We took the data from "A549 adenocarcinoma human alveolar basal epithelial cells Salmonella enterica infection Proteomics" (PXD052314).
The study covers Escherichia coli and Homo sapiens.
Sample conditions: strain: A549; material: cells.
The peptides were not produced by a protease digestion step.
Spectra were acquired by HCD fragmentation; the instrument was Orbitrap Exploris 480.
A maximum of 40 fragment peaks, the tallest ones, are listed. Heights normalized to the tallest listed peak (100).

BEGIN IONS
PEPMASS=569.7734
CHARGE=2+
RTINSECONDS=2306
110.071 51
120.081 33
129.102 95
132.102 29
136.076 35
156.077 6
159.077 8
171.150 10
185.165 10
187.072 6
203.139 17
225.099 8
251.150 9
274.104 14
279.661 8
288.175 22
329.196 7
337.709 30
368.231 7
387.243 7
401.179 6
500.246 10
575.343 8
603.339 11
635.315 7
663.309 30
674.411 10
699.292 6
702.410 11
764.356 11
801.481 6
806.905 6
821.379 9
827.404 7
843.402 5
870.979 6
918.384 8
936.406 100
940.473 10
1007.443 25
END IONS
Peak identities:
y1 +L 132.102
y2 +A 203.139
b3 +ERD 401.179
b4 +V 500.246
b5 +Y 663.309
b6 +T 764.356
b7 +G 821.379
b8 +D 936.406
b9 +A 1007.443
a5 635.315
int TGD 274.104
imm(Y) 136.076
Peptide call: ERDVYTGDAL
Assignment confidence: very high
Could also be: none found
Modified residues: none
Share of listed intensity explained: 42%
Backbone bonds with an ion: 7 of 9
Protein's organism: Homo sapiens
Measured neutral mass: 1137.532 Da